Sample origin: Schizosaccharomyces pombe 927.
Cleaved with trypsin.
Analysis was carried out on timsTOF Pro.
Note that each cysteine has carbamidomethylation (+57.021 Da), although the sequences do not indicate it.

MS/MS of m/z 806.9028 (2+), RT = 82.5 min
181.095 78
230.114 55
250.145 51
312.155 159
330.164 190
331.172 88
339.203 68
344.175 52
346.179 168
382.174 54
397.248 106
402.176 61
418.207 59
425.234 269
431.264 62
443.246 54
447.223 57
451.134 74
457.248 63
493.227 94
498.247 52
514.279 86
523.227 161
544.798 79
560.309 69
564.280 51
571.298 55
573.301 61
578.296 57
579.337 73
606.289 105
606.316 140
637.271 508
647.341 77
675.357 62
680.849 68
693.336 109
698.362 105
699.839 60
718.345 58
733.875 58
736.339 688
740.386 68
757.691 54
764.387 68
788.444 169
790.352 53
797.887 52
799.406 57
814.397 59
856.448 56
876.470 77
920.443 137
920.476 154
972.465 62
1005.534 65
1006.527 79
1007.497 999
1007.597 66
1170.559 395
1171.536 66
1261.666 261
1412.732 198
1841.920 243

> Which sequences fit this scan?
DLTLYSIAVNSTCR (99%)

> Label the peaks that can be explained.
1007.497 (y9), 736.339 (y6), 637.271 (y5), 1170.559 (y10), 425.234 (b4-H2O), 330.164 (b3), 523.227 (y4), 312.155 (b3-H2O), 920.476 (y8), 606.316 (b5), 693.336 (b6), 740.386 (y13-H2O^2+), 443.246 (b4), 790.352 (y7-NH3), 797.887 (parent-H2O^2+)